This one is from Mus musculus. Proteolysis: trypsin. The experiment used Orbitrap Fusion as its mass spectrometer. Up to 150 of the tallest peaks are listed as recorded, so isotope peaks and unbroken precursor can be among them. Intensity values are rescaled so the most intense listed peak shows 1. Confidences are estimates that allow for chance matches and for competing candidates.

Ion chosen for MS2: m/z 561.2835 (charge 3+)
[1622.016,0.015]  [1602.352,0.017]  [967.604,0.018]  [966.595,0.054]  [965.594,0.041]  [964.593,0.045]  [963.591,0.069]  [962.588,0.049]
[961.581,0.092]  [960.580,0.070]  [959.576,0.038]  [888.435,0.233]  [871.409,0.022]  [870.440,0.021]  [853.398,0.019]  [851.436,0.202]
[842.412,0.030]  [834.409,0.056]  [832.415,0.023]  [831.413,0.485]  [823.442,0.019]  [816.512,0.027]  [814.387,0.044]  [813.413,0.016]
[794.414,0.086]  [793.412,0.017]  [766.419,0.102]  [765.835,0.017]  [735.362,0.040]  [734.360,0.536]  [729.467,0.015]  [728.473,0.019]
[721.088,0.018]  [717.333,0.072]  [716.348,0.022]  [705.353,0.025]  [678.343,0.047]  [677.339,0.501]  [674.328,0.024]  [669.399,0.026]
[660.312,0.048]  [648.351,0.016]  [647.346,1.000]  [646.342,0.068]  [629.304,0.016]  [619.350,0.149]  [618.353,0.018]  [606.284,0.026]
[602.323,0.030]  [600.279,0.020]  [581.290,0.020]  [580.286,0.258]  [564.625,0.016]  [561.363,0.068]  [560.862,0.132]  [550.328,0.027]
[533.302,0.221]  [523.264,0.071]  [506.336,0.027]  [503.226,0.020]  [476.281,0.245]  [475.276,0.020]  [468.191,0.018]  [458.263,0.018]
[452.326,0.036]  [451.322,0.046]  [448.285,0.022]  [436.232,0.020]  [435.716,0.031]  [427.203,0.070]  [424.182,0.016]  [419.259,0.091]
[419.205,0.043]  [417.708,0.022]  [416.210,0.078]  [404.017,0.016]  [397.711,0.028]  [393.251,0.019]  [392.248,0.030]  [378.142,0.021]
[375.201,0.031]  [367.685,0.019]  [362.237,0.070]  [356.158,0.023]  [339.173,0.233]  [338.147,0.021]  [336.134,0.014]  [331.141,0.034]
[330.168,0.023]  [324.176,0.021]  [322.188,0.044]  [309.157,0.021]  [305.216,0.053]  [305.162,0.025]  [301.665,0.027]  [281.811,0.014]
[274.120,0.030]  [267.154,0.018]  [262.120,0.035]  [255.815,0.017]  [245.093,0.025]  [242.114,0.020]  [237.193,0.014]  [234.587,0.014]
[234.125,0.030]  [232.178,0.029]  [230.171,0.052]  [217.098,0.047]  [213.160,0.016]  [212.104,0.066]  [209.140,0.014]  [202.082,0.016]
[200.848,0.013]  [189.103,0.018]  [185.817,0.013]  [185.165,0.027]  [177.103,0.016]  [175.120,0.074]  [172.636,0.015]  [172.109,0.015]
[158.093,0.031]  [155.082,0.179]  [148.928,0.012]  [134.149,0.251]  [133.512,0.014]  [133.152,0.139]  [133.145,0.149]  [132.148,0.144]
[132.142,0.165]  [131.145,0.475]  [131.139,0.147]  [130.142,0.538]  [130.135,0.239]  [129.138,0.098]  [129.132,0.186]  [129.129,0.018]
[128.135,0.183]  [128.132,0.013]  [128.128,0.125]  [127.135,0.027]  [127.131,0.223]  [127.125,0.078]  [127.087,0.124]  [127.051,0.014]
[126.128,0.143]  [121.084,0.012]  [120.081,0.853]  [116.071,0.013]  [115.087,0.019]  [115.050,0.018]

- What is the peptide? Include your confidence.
  [TMTpro]-GGGGNFGPGPGSNFR
Conf.: 99%

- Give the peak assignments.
  115.05 → int(GG)
120.08 → immonium F
121.08 → immonium F isotope
126.13 → reporter ion
127.09 → int(GP-CO)
127.13 → reporter ion
127.13 → reporter ion
127.14 → reporter ion
128.13 → reporter ion
128.13 → reporter ion
128.14 → reporter ion
129.13 → reporter ion
129.13 → reporter ion
129.14 → reporter ion
130.14 → reporter ion
130.14 → reporter ion
131.14 → reporter ion
131.15 → reporter ion
132.14 → reporter ion
132.15 → reporter ion
133.15 → reporter ion
133.15 → reporter ion
134.15 → reporter ion
155.08 → int(GP)
158.09 → y1-NH3+
175.12 → y1+
202.08 → int(SN)
212.10 → int(GPG)
234.13 → int(NF-CO)
242.11 → int(PGS)
262.12 → int(NF)
305.16 → y2-NH3+
305.22 → cleaved tag
309.16 → int(GPGP)
322.19 → y2+
330.17 → y6-H2O++
339.17 → y6++
356.16 → int(PGSN)
362.24 → b1+
367.69 → y7++
416.21 → y8++
419.21 → y3-NH3+
419.26 → b2+
435.72 → y9-H2O++
436.23 → y3+
448.29 → a3+
476.28 → b3+
503.23 → int(PGSNF)
523.26 → y4+
533.30 → b4+
580.29 → y5+
581.29 → y5+ isotope
619.35 → a5+
647.35 → b5+
648.35 → b5+ isotope
660.31 → y6-NH3+
677.34 → y6+
678.34 → y6+ isotope
716.35 → y7-H2O+
717.33 → y7-NH3+
734.36 → y7+
735.36 → y7+ isotope
766.42 → a6+
794.41 → b6+
814.39 → y8-NH3+
823.44 → a7+
831.41 → y8+
832.42 → y8+ isotope
834.41 → b7-NH3+
851.44 → b7+
871.41 → y9-NH3+
888.44 → y9+

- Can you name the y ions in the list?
  y1, y2, y3, y4, y5, y6, y7, y8 and y9.